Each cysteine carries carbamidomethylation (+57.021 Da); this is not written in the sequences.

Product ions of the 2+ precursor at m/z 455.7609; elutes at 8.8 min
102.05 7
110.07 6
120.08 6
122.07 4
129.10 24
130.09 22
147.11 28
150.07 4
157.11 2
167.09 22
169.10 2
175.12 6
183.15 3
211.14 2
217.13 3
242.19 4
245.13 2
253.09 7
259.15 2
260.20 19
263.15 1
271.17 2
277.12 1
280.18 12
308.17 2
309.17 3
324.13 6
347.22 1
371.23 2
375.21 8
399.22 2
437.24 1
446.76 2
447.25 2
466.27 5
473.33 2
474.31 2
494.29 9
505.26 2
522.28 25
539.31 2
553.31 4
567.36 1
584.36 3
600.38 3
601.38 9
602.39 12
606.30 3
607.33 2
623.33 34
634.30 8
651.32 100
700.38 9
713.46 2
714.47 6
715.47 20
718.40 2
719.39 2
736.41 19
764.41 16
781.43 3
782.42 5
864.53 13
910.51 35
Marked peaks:
147.11,y1
260.20,y2
375.21,b3
522.28,b4
651.32,b5
764.41,b6
129.10,y1-18
130.09,y1-17
242.19,y2-18
371.23,y3-18
505.26,b4-17
634.30,b5-17
347.22,a3
494.29,a4
623.33,a5
736.41,a6
446.76,parent-18^2
447.25,parent-17^2
910.51,parent
277.12,internal FE
102.05,immonium E
120.08,immonium F
Call: RFAFELK
Match probability: 95%
Could also be: -
Precursor error: +0.0 ppm | Share of listed intensity explained: 65% | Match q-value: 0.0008

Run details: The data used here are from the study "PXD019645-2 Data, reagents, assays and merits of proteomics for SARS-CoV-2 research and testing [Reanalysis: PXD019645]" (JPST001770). Peptides were produced with trypsin as the protease. Instrument: Orbitrap Fusion Lumos.